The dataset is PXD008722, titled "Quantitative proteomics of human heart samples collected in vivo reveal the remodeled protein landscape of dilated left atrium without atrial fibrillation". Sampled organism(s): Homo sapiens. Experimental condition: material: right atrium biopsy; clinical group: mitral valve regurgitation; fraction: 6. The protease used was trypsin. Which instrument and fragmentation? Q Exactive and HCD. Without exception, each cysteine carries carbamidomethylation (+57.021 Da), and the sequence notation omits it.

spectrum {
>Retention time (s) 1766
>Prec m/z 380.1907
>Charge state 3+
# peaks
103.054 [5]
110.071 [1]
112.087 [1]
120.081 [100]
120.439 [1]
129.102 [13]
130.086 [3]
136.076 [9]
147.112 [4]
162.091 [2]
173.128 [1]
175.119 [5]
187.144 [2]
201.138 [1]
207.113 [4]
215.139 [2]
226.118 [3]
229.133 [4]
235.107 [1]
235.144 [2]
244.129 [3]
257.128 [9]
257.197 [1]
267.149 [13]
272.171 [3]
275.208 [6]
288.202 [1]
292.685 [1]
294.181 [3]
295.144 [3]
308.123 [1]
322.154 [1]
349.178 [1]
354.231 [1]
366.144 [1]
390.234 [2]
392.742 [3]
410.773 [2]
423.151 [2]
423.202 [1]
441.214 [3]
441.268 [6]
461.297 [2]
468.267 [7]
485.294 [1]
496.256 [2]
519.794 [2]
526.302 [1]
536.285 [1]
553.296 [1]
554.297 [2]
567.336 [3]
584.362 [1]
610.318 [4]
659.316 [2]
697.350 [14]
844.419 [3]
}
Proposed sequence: FFFSGYDKK
Estimated probability: 99%
Modified residues: none
Molecular formula: C57H75N11O14
Calculated monoisotopic mass: 1137.5495 Da
Matched intensity: 68%
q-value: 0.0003
Organism: Homo sapiens
Peak assignments:
m/z 147.11: y1
m/z 275.21: y2
m/z 390.23: y3
m/z 553.30: y4
m/z 610.32: y5
m/z 697.35: y6
m/z 349.18: y6 2+
m/z 844.42: y7
m/z 295.14: b2
m/z 129.10: y1-H2O
m/z 130.09: y1-NH3
m/z 257.20: y2-H2O
m/z 267.15: a2
m/z 207.11: int(FS-CO)
m/z 235.11: int(FS)
m/z 244.13: int(DK)
m/z 308.12: int(SGY)
m/z 423.15: int(SGYD)
m/z 120.08: imm. F
m/z 136.08: imm. Y